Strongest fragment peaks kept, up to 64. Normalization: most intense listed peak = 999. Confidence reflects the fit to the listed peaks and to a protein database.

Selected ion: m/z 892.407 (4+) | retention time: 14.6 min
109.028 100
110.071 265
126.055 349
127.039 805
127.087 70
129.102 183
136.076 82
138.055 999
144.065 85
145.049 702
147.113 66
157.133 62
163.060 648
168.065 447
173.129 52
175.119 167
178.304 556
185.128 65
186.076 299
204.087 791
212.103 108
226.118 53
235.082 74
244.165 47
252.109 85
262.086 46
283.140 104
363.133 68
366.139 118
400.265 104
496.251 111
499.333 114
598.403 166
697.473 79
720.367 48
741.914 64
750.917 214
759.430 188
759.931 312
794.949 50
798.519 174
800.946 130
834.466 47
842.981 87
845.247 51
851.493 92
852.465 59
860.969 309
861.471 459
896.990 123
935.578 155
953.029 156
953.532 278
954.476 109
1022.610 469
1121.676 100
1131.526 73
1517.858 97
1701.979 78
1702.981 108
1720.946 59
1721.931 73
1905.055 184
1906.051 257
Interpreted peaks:
138.055  oxonium HexNAc fragment
204.087  oxonium HexNAc
1022.610  y9
168.065  oxonium HexNAc-2H2O
759.931  y14^2+i
186.076  oxonium HexNAc-H2O
953.532  Y1^2+i
110.071  imm H
1906.051  Y1+i
750.917  y14-NH3^2
759.430  y14^2
1905.055  Y1
129.102  y1-H2O
798.519  y7
598.403  y5
953.029  Y1^2
935.578  y8
366.139  oxonium HexHexNAc
499.333  y4
496.251  internal PNANV
212.103  internal PN
1702.981  Y0+i
283.140  internal APN
400.265  y3
1121.676  y10
1517.858  y14
851.493  Y0^2
144.065  oxonium HexNAc fragment
697.473  y6
1701.979  Y0
147.113  y1
185.128  b2
157.133  a2
794.949  y15^2
244.165  y2
Candidate: IAPNAN[Glycan:HexNAc2Hex9]VSHTVVVRPK, probability 90%
Mods: an N-glycan of composition HexNAc2Hex9 on N6
Theoretical neutral mass: 3565.6027 Da
Backbone bonds with an ion: 12 of 15
Measured neutral mass: 3565.599 Da
Order not fixed by the main ion series: P3-N6

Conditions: The sample under study is from Scylla paramamosain. Gill proteins extracted with 8 M urea and sonication, cleaned up, separated by SDS-PAGE in five fractions, in-gel trypsin digestion, fractions pooled; C18 nanoLC with 194 min gradient on Orbitrap Fusion Lumos, DDA HCD; MaxQuant LFQ. Digestion enzyme: trypsin. Fragmentation was carried out by HCD, with Orbitrap Fusion Lumos as the instrument.